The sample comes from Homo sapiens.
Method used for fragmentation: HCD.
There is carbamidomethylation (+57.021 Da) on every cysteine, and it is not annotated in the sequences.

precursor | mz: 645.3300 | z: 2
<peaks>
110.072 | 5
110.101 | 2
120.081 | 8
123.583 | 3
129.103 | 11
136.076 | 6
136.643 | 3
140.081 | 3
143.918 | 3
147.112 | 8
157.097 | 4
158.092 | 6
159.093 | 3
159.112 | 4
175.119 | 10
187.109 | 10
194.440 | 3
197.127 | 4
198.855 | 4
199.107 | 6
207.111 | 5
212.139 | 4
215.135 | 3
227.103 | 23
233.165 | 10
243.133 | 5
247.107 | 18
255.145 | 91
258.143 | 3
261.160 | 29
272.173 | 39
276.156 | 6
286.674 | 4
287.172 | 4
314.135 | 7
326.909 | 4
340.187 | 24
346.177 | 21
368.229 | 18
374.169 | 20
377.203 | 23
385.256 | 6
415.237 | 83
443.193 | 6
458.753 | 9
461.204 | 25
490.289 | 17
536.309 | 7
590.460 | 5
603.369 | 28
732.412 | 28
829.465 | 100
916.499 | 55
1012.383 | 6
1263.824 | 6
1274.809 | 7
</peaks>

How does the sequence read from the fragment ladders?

The neutral mass calculated from the precursor m/z 645.3300 and charge 2+ is 1288.645 Da.

y series | from C-terminus | start H2O + H+ (19.018):
y1 147.112: +128.094 = K
y2 276.156: +129.044 = E
y3 377.203: +101.047 = T
y4 490.289: +113.086 = L/I
y5 603.369: +113.080 = L/I
y6 732.412: +129.043 = E
y7 829.465: +97.053 = P
y8 916.499: +87.034 = S
What is left from the last y ion to MH+: 373.15 = residues not identified by this step

The b ladder begins at 1.007 (a proton) and is read from the N-terminus:
b? 374.169: +373.162 = residues not identified by this step
b? 461.204: +87.035 = S

Sequence with mass gaps: (373.162 Da)SPELLTEK. L is written for L/I.

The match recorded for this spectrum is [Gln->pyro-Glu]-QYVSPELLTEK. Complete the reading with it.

373.162 Da is [Gln->pyro-Glu]-QYV, whose residues add up to 373.164.
Peptide mass: 1288.655 Da (calculated).

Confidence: probable
Fragment assignments: 147.112 = y1, 276.156 = y2, 377.203 = y3, 490.289 = y4, 603.369 = y5, 732.412 = y6, 829.465 = y7, 415.237 = y7^2, 916.499 = y8, 458.753 = y8^2, 374.169 = b3, 461.204 = b4, 129.103 = y1-18, 258.143 = y2-18, 443.193 = b4-18, 247.107 = a2, 346.177 = a3, 159.112 = internal-VS-28, 187.109 = internal-VS, 199.107 = internal-PE-28, 227.103 = internal-PE, 243.133 = internal-EL, 314.135 = internal-SPE, 340.187 = internal-PEL, 136.076 = imm Y